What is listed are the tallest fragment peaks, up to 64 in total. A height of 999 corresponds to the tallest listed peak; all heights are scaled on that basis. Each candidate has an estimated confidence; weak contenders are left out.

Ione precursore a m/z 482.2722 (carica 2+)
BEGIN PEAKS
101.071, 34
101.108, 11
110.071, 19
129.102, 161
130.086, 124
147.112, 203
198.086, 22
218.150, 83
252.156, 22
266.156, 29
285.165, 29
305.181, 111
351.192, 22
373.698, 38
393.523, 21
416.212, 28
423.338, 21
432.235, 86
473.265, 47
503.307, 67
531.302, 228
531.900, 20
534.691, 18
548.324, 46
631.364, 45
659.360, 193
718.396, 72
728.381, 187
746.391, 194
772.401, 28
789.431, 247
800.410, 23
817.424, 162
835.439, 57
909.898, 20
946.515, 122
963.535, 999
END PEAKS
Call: RQFVQSAK (99%)
Modifications: none | Theoretical neutral mass: 962.5298 Da | Matched intensity: 89% | Precursor neutral mass: 962.530 Da | Residues the ladder does not order: R1-Q2
Peak annotations:
BEGIN PEAKS
101.071, 34 imm Q
101.108, 11 imm K
110.071, 19 unknown
129.102, 161 y1-H2O
130.086, 124 y1-NH3
147.112, 203 y1
198.086, 22 unknown
218.150, 83 y2
252.156, 22 unknown
266.156, 29 b4++
285.165, 29 b2
305.181, 111 y3
351.192, 22 unknown
373.698, 38 b6++
393.523, 21 unknown
416.212, 28 y4-NH3
423.338, 21 unknown
432.235, 86 b3
473.265, 47 precursor-H2O++
503.307, 67 a4
531.302, 228 b4
531.900, 20 unknown
534.691, 18 unknown
548.324, 46 unknown
631.364, 45 a5
659.360, 193 b5
718.396, 72 a6
728.381, 187 b6-H2O
746.391, 194 b6
772.401, 28 unknown
789.431, 247 y7-H2O
800.410, 23 b7-NH3
817.424, 162 b7
835.439, 57 unknown
909.898, 20 unknown
946.515, 122 unknown
963.535, 999 precursor
END PEAKS

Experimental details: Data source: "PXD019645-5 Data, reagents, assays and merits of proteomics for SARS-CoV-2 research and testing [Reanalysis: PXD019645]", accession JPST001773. Proteolytic enzyme: trypsin. Measured on Orbitrap Fusion Lumos.